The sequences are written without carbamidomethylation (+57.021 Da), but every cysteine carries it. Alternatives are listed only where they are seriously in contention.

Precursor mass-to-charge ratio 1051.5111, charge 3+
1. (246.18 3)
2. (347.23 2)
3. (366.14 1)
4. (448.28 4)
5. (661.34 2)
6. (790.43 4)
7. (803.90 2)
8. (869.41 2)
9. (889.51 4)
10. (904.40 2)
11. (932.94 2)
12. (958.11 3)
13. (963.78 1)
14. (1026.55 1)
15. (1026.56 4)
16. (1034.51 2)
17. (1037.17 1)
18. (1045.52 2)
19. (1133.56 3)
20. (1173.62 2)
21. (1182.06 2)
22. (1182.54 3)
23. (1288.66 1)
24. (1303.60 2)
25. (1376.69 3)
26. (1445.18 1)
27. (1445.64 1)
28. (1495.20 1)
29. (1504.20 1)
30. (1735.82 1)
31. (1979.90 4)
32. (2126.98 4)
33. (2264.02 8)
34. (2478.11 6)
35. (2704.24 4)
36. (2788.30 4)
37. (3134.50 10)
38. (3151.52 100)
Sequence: GKW[Trp->Kynurenin]ERPFEVKDTEEEDFHVDQVTTVK (confidence 80%)
Neutral mass: 3151.511 Da
Identified fragments: 246.18 y2 | 347.23 y3 | 448.28 y4 | 790.43 y7 | 889.51 y8 | 1026.56 y9 | 1173.62 y10 | 1288.66 y11 | 661.34 b5 | 1034.51 b8 | 1133.56 b9 | 1376.69 b11 | 803.90 b13++ | 1735.82 b14 | 932.94 b15++ | 1979.90 b16 | 2126.98 b17 | 2264.02 b18 | 1182.06 b19++ | 2478.11 b20 | 1303.60 b21++ | 2788.30 b23-H2O | 1445.18 b24-H2O++ | 1445.64 b24-NH3++ | 1495.20 b25-NH3++ | 1045.52 precursor-H2O+++

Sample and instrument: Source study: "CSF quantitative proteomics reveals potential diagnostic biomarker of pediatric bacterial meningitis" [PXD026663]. The sample is from Homo sapiens. CSF 50 ul, RapigestSF denaturation, DTT reduction, IAM alkylation, overnight trypsin digestion, desalting; nanoLC (EASY-nLC 1000) Q Exactive Plus, 120 min gradient, DDA HCD. The sample: material: cerebrospinal fluid. Protein digestion was performed with trypsin. Processing: isotope clusters collapsed and converted to charge 1; other peaks left as measured.